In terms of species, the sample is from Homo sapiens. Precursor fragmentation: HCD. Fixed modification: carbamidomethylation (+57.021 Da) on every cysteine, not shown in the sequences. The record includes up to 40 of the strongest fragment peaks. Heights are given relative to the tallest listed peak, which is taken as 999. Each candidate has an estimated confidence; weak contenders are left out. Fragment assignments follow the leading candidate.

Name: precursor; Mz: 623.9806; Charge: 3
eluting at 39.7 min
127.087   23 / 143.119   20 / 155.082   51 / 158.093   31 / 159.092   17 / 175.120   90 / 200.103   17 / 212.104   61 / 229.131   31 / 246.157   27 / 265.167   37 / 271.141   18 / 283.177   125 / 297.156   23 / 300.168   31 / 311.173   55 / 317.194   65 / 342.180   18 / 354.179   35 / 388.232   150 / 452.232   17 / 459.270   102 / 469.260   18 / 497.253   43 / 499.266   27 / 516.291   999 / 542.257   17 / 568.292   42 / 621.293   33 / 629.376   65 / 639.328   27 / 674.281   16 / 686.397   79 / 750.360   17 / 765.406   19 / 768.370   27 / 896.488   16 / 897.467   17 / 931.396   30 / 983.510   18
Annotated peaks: 175.120 -> y1, 246.157 -> y2, 317.194 -> y3, 388.232 -> y4, 459.270 -> y5, 516.291 -> y6, 629.376 -> y7, 686.397 -> y8, 155.082 -> b2, 212.104 -> b3, 311.173 -> b4, 497.253 -> b5, 568.292 -> b6, 639.328 -> b7, 768.370 -> b8, 158.093 -> y1-NH3, 229.131 -> y2-NH3, 300.168 -> y3-NH3, 499.266 -> y6-NH3, 983.510 -> y12-H2O, 750.360 -> b8-H2O, 127.087 -> a2, 283.177 -> a4, 469.260 -> a5, 200.103 -> int. GAA, 271.141 -> int. GAAA, 342.180 -> int. GNGL, 159.092 -> W immonium
Proposed peptide: GPGVWAAETSGGNGLGAAAAR
Chance of being right: 99%
Modifications: none
Error: +3.8 ppm
Intensity explained: 89%
Bond coverage: 15 of 20
Protein: Ubiquitin carboxyl-terminal hydrolase MINDY-2 (MINDY2, Q8NBR6)
Position in protein: 40-60
Taxon: Homo sapiens
Precursor neutral mass: 1868.920 Da
Order taken from the database: G1-P2, T9-N13